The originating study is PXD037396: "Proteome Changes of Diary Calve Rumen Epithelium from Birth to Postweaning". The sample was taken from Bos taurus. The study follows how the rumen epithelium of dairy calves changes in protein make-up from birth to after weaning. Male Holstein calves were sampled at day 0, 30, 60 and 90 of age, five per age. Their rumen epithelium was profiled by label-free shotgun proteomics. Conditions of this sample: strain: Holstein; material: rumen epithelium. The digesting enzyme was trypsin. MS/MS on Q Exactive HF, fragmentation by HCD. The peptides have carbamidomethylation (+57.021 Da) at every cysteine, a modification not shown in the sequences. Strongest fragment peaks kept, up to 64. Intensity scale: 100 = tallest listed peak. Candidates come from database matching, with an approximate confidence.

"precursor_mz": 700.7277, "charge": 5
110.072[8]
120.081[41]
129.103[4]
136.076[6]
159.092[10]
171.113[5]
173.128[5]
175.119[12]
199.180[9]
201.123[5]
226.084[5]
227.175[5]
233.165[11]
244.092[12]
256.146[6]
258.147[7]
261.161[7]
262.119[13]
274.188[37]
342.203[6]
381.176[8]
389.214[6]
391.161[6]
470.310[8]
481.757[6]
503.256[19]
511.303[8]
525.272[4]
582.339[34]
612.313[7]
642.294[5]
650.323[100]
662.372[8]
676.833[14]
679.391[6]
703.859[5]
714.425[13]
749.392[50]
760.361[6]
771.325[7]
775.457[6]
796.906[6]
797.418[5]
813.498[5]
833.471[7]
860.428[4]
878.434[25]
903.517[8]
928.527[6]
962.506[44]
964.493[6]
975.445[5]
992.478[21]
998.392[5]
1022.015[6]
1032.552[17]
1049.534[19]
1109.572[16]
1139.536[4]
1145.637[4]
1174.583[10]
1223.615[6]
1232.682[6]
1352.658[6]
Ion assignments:
* 120.08 = immonium F
* 274.19 = y2
* 1049.53 = y9
* 175.12 = y1
* 159.09 = immonium W
* 470.31 = y4
* 110.07 = immonium H
* 796.91 = y14 2+
* 136.08 = immonium Y
* 1022.02 = y18 2+
* 525.27 = y9 2+
Rank 1: (-17.03)-QENM(+15.99)HFEVCPWSSYLTGAWKPDTEHPVVR - 55%
Observed mass: 3498.602 Da